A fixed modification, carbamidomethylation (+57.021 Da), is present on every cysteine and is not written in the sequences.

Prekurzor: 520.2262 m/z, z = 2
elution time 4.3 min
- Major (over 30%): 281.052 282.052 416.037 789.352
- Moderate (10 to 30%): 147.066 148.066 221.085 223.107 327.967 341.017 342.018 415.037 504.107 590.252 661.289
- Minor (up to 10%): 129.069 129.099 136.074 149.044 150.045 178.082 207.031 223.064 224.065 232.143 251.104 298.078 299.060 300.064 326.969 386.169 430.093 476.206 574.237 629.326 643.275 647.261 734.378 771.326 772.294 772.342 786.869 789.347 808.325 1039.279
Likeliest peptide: SYQANEDGR 0.99
Molecular formula: C41H62N14O18 | Calculated mass: 1038.4367 Da | Error: +1.1 ppm | Cleavages seen: 5 of 8 | Neutral mass: 1038.438 Da | Order taken from the database: S1-Y2, E6-D7, G8-R9
Fragment assignments: 136.074 imm. Y; 223.107 a2; 232.143 y2; 251.104 b2; 386.169 y7-18(2+); 476.206 y4; 590.252 y5; 643.275 y6-18; 661.289 y6; 771.326 y7-18; 789.347 y7; 808.325 b7

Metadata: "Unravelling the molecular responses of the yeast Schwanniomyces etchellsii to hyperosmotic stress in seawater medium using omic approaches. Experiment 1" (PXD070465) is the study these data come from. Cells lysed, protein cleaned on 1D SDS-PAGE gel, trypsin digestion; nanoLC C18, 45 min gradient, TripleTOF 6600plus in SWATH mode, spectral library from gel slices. Proteolysis: trypsin. Spectra from TripleTOF 6600+.